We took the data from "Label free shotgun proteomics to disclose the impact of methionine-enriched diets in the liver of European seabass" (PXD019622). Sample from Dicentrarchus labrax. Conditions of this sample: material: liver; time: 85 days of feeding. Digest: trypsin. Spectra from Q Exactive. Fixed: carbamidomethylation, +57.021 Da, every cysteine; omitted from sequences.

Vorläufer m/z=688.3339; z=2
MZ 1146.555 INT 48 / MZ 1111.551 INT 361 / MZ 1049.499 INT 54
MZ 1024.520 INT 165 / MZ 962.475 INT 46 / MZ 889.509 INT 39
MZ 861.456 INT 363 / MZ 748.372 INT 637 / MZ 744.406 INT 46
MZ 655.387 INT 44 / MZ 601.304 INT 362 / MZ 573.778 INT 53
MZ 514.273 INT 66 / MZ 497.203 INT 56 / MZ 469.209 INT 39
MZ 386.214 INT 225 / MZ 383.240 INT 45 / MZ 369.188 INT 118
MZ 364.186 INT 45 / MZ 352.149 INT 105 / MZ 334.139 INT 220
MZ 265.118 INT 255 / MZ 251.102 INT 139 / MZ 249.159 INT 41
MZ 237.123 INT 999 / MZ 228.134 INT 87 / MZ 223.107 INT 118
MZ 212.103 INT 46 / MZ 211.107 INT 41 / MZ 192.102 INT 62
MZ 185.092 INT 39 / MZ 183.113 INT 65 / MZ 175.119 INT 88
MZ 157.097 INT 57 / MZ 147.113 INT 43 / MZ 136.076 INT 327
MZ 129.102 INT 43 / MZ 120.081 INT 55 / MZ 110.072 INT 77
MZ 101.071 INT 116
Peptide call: TYSYLFSQPNR
Confidence in the match: very high, 99%
Monoisotopic mass: 1374.6568 Da
Precursor mass error: -2.6 ppm
Cleavages seen: 8 of 10
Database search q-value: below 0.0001
Assigned peaks:
101.071  imm. Q
120.081  imm. F
136.076  imm. Y
175.119  y1
212.103  internal-PN
223.107  internal-YS-CO
237.123  a2
251.102  internal-YS
265.118  b2
334.139  b3-H2O
352.149  b3
364.186  internal-SYL
369.188  y3-NH3
386.214  y3
497.203  b4-H2O
514.273  y4
601.304  y5
748.372  y6
861.456  y7
1024.520  y8
1111.551  y9